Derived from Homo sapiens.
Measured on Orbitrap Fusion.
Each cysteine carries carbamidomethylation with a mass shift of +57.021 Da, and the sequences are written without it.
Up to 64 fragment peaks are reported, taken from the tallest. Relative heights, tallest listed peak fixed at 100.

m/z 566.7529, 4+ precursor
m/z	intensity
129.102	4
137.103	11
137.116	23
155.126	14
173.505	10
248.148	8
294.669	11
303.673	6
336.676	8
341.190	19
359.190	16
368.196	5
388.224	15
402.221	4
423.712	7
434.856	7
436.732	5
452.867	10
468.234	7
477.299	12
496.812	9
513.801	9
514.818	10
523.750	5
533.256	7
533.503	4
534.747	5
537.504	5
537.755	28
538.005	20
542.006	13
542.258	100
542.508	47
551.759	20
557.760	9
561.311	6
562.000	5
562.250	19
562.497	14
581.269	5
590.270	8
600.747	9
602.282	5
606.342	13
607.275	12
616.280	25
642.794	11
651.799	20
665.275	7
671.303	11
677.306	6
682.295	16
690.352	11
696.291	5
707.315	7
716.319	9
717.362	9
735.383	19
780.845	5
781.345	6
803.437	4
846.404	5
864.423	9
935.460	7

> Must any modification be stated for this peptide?
Yes, the following: a heavy SILAC label on R2, a heavy SILAC label on K4, phosphorylation on S7, a heavy SILAC label on K15 and a heavy SILAC label on K18.

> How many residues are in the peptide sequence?
The peptide is 18 residues long.

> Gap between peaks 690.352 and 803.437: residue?
Here the gap is 113.085, a match for leucine or isoleucine (L/I) with its residue mass of 113.084.

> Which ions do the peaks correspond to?
137.12 y(1)-H2O | 155.13 y(1) | 294.67 y(5)-H2O++ | 303.67 y(5)++ | 336.68 b(5)-H2O++ | 341.19 y(3) | 359.19 y(6)-H2O++ | 368.20 y(6)++ | 402.22 b(6)++ | 423.71 y(7)-H2O++ | 436.73 b(7)-H3PO4++ | 468.23 y(8)++ | 477.30 y(4) | 523.75 y(9)-H2O++ | 542.26 p-H3PO4++++ | 542.51 p-H3PO4++++ isotope | 551.76 b(9)-H3PO4++ | 561.31 b(4) | 562.25 p-H2O++++ | 562.50 p-NH3++++ | 581.27 y(10)-H2O++ | 590.27 y(10)++ | 600.75 b(9)++ | 606.34 y(5) | 616.28 b(10)-H3PO4++ | 651.80 b(11)-H3PO4++ | 665.28 b(10)++ | 682.30 y(12)-H3PO4++ | 690.35 b(5) | 716.32 b(12)-H3PO4++ | 735.38 y(6) | 780.85 b(13)-H3PO4++ | 781.35 b(13)-H3PO4++ isotope | 803.44 b(6) | 864.42 y(7) | 935.46 y(8)

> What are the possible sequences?
ER[+10.0083]EK[+8.0142]EIS[+79.9663]DDEAEEEK[+8.0142]GEK[+8.0142]
Chance of being right: 99%

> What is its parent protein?
Heat shock protein HSP 90-beta (HSP90AB1, P08238), residues 220 to 237.

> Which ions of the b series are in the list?
b4, b5, b6, b9 and b10.